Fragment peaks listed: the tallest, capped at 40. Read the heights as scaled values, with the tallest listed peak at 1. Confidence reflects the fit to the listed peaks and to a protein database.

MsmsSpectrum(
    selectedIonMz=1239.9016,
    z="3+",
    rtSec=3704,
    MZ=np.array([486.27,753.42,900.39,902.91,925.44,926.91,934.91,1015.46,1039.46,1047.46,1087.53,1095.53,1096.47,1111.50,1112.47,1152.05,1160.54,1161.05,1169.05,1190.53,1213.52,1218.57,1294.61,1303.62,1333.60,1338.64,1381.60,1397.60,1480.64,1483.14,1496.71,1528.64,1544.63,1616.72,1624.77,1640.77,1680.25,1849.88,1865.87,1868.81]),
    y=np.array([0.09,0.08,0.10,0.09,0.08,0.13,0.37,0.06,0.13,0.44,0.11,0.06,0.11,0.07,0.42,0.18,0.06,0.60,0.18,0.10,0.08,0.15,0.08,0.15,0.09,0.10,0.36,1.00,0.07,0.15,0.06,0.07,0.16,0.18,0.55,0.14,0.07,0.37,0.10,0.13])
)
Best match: VRTEPGIGPEGNMGTGAPQPNLM(ox)PSTPDSGM(ox)YSPSR, 90%
Chemical formula: C154H245N45O56S3 | Precursor error: -1.1 ppm | Intensity explained: 81% | Source protein: AT-rich interactive domain-containing protein 1A (Arid1a, A2BH40) | Organism: Mus musculus | Residues whose order the peaks leave open: V1-E4, P5-I7, G8-M13, G14-T15, G16-A17, P18-Q19, P20-L22, P24-T26, P27-D28, S29-S33, P34-R36
Fragment ions: 486.27 [b4], 753.42 [b7], 900.39 [y8], 902.91 [y17-CH4SO 2+], 925.44 [b19 2+], 934.91 [y17 2+], 1015.46 [y19-CH4SO 2+], 1047.46 [y19 2+], 1087.53 [b22 2+], 1111.50 [y21 2+], 1112.47 [y10], 1152.05 [b23-H2O 2+], 1161.05 [b23 2+], 1190.53 [y23 2+], 1218.57 [p-CH4SO 3+], 1294.61 [b26-H2O 2+], 1303.62 [b26 2+], 1333.60 [y13-CH4SO], 1338.64 [b13], 1397.60 [y13], 1480.64 [y14-CH4SO], 1483.14 [y29 2+], 1496.71 [b15], 1544.63 [y14], 1616.72 [y32 2+], 1624.77 [b17], 1680.25 [b33 2+], 1849.88 [b19], 1868.81 [y17]

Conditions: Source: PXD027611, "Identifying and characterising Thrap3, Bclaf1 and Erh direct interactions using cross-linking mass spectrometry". The sample material stems from Mus musculus. Sample details: strain: mouse embryonic stem cells; material: nuclear extract; treatment: DSSO cross-linking; extract: anti-ARID1A immunoprecipitation, high-pH reversed-phase fractionated. The enzyme used for digestion was trypsin. Acquired on Orbitrap Fusion Lumos with CID.